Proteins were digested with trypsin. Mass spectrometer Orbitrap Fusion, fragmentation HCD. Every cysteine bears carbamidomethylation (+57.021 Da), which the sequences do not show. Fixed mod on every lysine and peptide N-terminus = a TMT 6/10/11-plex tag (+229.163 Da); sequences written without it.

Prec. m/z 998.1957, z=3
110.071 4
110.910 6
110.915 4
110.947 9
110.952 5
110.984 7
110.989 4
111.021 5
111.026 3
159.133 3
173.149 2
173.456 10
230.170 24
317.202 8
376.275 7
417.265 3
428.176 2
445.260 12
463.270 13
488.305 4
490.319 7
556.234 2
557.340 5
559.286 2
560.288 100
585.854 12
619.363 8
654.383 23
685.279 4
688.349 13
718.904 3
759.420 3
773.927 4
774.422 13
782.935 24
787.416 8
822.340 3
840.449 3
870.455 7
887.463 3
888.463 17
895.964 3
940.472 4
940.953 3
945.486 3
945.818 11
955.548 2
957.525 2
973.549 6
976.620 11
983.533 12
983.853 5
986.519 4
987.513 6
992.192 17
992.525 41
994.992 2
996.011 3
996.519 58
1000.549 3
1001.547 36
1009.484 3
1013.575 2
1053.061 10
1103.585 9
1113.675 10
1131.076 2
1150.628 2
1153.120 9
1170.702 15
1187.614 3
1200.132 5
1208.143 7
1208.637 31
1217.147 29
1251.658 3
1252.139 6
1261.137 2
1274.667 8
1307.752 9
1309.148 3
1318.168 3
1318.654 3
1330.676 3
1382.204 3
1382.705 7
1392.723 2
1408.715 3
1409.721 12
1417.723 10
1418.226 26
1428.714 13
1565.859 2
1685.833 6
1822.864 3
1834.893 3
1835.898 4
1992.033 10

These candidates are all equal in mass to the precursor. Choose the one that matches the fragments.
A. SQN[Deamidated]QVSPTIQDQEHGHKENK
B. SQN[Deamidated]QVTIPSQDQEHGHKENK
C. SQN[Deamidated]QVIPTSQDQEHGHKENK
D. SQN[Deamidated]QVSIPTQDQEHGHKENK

The answer is B, SQN[Deamidated]QVTIPSQDQEHGHKENK.

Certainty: 99%
Labelled peaks: Imm-H = 110.071, whole tag = 230.170, b1 = 317.202, y1 = 376.275, a2 = 417.265, int(PSQD) = 428.176, b2 = 445.260, y2 = 490.319, int(PSQDQ) = 556.234, y5^2 = 557.340, b3 = 560.288, y6^2 = 585.854, y3 = 619.363, y7^2 = 654.383, int(PSQDQE) = 685.279, b4 = 688.349, y8^2 = 718.904, a5 = 759.420, y9-H2O^2 = 773.927, y9-NH3^2 = 774.422, y9^2 = 782.935, b5 = 787.416, y10^2 = 840.449, b6-H2O = 870.455, b6 = 888.463, y11-NH3^2 = 895.964, a7 = 973.549, y4 = 976.620, b7-H2O = 983.533, y13-H2O^2 = 987.513, parent-H2O^3 = 992.192, parent-NH3^3 = 992.525, y13^2 = 996.519, b7 = 1001.547, y14^2 = 1053.061, y15^2 = 1103.585, y5 = 1113.675, y16^2 = 1153.120, y6 = 1170.702, b17^2 = 1187.614, y17-H2O^2 = 1208.143, y17-NH3^2 = 1208.637, y17^2 = 1217.147, b18^2 = 1252.139, y18^2 = 1274.667, y7 = 1307.752, b19^2 = 1309.148, b11 = 1428.714, b13 = 1685.833, b14 = 1822.864, y13 = 1992.033